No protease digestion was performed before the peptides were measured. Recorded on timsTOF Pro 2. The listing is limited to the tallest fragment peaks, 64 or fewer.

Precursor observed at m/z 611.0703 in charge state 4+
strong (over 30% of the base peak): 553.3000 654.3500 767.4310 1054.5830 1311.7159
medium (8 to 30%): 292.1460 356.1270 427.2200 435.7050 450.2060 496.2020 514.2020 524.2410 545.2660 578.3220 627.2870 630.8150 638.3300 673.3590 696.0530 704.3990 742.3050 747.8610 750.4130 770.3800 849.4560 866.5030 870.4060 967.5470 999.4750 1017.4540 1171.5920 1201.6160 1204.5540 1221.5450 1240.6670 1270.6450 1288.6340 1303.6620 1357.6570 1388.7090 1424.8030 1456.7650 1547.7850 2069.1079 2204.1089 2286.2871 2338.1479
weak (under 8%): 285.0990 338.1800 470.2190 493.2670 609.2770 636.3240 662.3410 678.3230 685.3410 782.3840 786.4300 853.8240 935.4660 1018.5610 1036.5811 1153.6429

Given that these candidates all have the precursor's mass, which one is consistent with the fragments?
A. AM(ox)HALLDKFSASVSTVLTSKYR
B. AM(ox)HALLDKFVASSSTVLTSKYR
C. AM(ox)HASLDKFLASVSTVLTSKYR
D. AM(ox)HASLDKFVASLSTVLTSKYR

Result: C, AM(ox)HASLDKFLASVSTVLTSKYR. Matched fragment ions of the b and y series: 14 for A, 9 for B, 22 for C and 17 for D.

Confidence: confident
Peak identities: y2 (338.1800); y4 (553.3000); y5 (654.3500); y6 (767.4310); y7 (866.5030); y8 (967.5470); y9 (1054.5830); y10 (1153.6429); y11 (1240.6670); y12 (1311.7159); y13 (1424.8030); y14(2+) (786.4300); y19(3+) (696.0530); b3 (356.1270); b5 (514.2020); b6 (627.2870); b7 (742.3050); b8 (870.4060); b8(2+) (435.7050); b9 (1017.4540); b11 (1201.6160); b12 (1288.6340); y5-18 (636.3240); y6-17 (750.4130); y7-17 (849.4560); y9-18 (1036.5811); y13-17(2+) (704.3990); y19-17 (2069.1079); b5-64 (450.2060); b5-18 (496.2020); b6-18 (609.2770); b7-64 (678.3230); b9-18 (999.4750); b12-18 (1270.6450); b13-18(2+) (685.3410); internal M(ox)H (285.0990)